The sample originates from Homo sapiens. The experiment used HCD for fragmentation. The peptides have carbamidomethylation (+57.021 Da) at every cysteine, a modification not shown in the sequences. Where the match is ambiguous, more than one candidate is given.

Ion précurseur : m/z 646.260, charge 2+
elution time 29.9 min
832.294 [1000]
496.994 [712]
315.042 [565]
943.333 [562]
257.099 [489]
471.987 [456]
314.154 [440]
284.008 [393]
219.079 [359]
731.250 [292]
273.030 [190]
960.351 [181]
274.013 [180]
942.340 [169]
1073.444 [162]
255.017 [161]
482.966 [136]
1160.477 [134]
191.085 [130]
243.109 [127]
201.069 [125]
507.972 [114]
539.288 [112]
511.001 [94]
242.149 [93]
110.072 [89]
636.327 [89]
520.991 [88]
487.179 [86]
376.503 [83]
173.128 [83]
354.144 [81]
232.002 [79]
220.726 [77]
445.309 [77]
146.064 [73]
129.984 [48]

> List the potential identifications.
- MSLQTDEDEHS (99%)

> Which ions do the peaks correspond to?
  832.294 y7+
  943.333 y8-NH3+
  314.154 b3-H2O+
  219.079 b2+
  731.250 y6+
  960.351 y8+
  942.340 y8-H2O+
  1073.444 y9+
  1160.477 y10+
  191.085 a2+
  243.109 y2+
  201.069 b2-H2O+
  242.149 internal LQ
  110.072 imm H
  487.179 y4+
  354.144 y3-H2O+